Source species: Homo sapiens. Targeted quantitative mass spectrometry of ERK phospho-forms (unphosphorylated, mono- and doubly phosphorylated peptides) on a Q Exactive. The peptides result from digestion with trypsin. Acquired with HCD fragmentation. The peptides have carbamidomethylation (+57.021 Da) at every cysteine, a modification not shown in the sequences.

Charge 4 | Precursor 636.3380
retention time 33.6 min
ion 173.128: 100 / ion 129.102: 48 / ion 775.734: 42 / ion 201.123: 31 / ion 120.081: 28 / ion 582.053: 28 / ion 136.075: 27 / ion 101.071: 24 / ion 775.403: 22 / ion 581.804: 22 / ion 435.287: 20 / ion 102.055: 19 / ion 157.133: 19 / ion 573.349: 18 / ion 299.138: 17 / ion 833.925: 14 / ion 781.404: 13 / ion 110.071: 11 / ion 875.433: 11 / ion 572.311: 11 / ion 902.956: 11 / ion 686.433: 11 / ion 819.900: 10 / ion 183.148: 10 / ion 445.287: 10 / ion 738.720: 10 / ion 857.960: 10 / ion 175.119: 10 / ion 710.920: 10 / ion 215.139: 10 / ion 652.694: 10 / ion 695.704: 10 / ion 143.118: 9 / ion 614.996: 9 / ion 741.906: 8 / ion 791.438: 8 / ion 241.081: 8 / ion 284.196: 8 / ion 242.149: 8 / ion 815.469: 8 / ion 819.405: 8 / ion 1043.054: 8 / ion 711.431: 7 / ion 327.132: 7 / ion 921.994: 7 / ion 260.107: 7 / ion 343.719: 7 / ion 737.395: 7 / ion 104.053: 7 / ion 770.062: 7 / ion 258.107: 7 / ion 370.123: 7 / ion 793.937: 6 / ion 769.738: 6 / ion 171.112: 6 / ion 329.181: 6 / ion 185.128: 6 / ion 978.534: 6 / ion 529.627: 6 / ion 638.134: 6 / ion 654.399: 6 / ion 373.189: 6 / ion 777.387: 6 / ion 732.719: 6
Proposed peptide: SIQEELQQLRQSSEAEIQAKAR (firm, 99%)
Formula: C105H180N34O39
Error: +3.2 ppm
Cleavages seen: 13 of 21
From protein: Plectin (PLEC, Q15149)
Position in protein: 1554-1575
Organism: Homo sapiens
Residues whose order the peaks leave open: S1-I2, R10-A15, A19-A21
Peak annotations: 101.071 Imm-Q | 102.055 Imm-E | 173.128 a2 | 175.119 y1 | 201.123 b2 | 329.181 b3 | 343.719 y6²⁺ | 445.287 y4 | 529.627 y14³⁺ | 572.311 y15³⁺ | 573.349 y5 | 614.996 y16³⁺ | 652.694 y17³⁺ | 686.433 y6 | 695.704 y18³⁺ | 737.395 y13²⁺ | 738.720 y19³⁺ | 781.404 y20³⁺ | 793.937 y14²⁺ | 815.469 y7 | 819.900 b14-H2O²⁺ | 857.960 y15²⁺ | 921.994 y16²⁺ | 978.534 y17²⁺ | 1043.054 y18²⁺